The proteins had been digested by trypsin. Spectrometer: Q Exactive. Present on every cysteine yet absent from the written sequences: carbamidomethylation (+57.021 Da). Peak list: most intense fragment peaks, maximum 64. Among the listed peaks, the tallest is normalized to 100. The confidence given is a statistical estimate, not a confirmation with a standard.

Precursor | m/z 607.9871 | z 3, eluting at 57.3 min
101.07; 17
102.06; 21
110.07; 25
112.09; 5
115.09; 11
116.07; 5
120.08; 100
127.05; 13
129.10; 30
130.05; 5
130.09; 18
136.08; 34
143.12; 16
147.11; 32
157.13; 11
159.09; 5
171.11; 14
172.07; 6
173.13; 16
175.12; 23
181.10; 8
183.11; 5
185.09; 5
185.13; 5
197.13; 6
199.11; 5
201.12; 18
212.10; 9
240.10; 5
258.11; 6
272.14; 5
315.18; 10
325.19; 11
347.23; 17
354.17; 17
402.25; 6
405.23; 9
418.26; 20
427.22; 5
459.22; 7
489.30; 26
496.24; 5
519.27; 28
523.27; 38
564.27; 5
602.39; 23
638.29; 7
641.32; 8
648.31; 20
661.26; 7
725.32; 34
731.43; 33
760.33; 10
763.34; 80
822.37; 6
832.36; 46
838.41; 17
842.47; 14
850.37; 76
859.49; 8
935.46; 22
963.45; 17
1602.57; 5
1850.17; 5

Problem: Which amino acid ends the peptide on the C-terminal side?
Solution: Lysine [K].

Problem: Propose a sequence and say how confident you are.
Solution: RTFNEDSLQELAASIK
Confidence in the match: near certain
Lower-ranked matches: -

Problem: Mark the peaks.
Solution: imm F 120.08, b(6)+ 763.34, b(7)+ 850.37, b(7)-H2O+ 832.36, y(7)+ 731.43, y(1)+ 147.11, y(1)-H2O+ 129.10, b(4)+ 519.27, y(5)+ 489.30, y(6)+ 602.39, a(8)+ 935.46, imm E 102.06, y(4)+ 418.26, b(5)+ 648.31, y(1)-NH3+ 130.09, y(4)-NH3++ 201.12, b(15)++ 838.41, y(3)+ 347.23, b(8)+ 963.45, imm Q 101.07, y(8)-NH3+ 842.47, int. LA-CO 157.13, b(3)+ 405.23, y(8)+ 859.49, a(7)+ 822.37, int. QE 258.11, imm R-NH3 112.09, int. QE-H2O 240.10, int. LA 185.13

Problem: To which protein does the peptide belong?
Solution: ParB-like partition protein (HMPREF9195_00251, A0AA87NSZ4, Treponema medium), residues 86 to 101.

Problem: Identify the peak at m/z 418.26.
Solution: The peak at m/z 418.26 comes from y(4)+, that is, the last 4 residues (ASIK), charge 1+.

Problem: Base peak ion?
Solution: mz=120.08; ion=imm F; description=the immonium ion of phenylalanine